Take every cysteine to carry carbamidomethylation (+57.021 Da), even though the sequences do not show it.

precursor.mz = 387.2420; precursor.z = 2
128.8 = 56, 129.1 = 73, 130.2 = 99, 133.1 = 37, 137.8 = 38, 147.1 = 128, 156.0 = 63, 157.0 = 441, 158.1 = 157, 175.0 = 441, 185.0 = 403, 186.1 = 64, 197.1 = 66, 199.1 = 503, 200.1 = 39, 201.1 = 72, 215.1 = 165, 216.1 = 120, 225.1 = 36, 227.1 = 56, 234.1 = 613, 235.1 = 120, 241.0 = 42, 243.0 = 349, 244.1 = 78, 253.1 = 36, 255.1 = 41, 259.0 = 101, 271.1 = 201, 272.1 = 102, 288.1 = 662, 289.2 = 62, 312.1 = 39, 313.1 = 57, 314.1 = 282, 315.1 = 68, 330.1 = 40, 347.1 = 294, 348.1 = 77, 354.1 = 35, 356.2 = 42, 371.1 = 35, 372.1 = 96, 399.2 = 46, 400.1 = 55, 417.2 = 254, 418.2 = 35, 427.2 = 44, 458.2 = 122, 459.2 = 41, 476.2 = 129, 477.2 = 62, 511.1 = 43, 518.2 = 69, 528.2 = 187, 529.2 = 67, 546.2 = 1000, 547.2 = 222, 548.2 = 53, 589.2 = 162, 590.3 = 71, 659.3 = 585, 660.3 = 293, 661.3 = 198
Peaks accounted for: y(1) = 147.1; y(2) = 234.1; y(3) = 347.1; y(4) = 476.2; y(5) = 589.2; y(6) = 660.3; b(2) = 185.0; b(4) = 427.2; y(1)-H2O = 129.1; y(3)-NH3 = 330.1; y(4)-H2O = 458.2; a(2) = 157.0; a(4) = 399.2; y(5) iso1 = 590.3
Leading candidate: IALEISK 0.99
Chemical formula: C35H64N8O11; Cleavages seen: 6 of 6; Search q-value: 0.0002; Source protein: Lysozyme (Tery_4178, Q10X40); Location: 66-72; Precursor neutral mass: 772.469 Da; Residues the ladder does not order: none

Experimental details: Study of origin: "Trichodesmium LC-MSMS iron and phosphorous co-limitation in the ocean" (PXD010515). This sample is of Trichodesmium erythraeum IMS101 origin. Experimental condition: strain: IMS101. Protease: trypsin. Instrument used: Orbitrap Fusion. MS2 resolution: low (0.5 m/z tolerance).